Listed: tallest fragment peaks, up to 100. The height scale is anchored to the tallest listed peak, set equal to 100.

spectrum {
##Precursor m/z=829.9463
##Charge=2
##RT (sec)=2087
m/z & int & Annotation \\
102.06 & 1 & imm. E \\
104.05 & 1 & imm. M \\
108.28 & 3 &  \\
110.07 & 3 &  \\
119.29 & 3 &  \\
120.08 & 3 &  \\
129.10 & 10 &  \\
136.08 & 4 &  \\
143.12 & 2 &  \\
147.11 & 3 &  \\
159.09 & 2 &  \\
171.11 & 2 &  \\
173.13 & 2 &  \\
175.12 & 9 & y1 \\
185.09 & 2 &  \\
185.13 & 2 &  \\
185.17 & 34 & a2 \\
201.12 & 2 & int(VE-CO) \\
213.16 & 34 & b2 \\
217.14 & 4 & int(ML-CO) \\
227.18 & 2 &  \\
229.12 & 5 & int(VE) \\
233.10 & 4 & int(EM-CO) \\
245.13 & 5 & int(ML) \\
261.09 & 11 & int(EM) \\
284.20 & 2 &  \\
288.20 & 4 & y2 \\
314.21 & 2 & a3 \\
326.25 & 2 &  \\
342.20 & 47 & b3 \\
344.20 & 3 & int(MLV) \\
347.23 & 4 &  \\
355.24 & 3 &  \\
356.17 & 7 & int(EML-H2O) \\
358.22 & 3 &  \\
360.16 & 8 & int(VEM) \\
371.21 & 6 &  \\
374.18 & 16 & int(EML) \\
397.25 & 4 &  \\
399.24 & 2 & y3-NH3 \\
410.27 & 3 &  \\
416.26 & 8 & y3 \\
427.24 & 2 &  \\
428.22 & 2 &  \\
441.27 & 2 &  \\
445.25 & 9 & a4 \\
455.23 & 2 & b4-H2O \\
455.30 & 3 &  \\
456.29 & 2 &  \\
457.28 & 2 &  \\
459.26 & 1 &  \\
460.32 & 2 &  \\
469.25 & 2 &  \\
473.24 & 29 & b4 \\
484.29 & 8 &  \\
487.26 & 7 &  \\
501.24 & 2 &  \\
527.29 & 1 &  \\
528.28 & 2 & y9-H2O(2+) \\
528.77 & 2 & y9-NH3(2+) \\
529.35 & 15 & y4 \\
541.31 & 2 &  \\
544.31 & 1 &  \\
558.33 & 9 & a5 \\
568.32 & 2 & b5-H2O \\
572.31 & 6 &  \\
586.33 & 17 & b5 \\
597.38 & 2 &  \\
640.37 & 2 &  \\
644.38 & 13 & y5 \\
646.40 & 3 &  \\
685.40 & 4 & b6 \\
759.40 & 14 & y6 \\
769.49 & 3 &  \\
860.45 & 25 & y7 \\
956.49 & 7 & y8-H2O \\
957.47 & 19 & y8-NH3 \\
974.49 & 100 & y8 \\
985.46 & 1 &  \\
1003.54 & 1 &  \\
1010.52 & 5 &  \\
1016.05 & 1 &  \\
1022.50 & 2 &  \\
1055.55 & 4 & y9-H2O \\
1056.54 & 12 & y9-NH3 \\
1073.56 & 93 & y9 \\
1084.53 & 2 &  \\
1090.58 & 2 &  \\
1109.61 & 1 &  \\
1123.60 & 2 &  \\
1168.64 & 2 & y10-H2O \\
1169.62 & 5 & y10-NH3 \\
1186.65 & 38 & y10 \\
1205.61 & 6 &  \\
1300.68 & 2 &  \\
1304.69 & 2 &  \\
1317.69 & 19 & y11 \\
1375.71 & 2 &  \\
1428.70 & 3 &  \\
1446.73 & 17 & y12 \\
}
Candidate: LVEMLVNTDDIQIR (99%)
Modified residues: none | Chemical formula: C71H123N19O24S | Theoretical neutral mass: 1657.8709 Da | Precursor error: +4.3 ppm | Share of listed intensity explained: 81% | Protein: Quercetin dioxygenase-like cupin family protein (MMP0723, Q6LZA6) | Location: 15-28 | Residues whose order the peaks leave open: L1-V2
Likely interfering peptide: GLIAVDSSDADLIITR [z=2] - b2 171.11, b3 284.20, b4 355.24, y9 1003.54, y10 1090.58, y11 1205.61, y13 1375.71

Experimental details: Species in the dataset: Nitratidesulfovibrio vulgaris str. Hildenborough and Methanococcus maripaludis S2. Conditions of this sample: treatment: monoculture; material: whole cells; medium: CCMA medium, anaerobic, 37 °C; time: stationary phase. Proteolysis: trypsin. How were the spectra acquired? On Orbitrap Exploris 480, using HCD.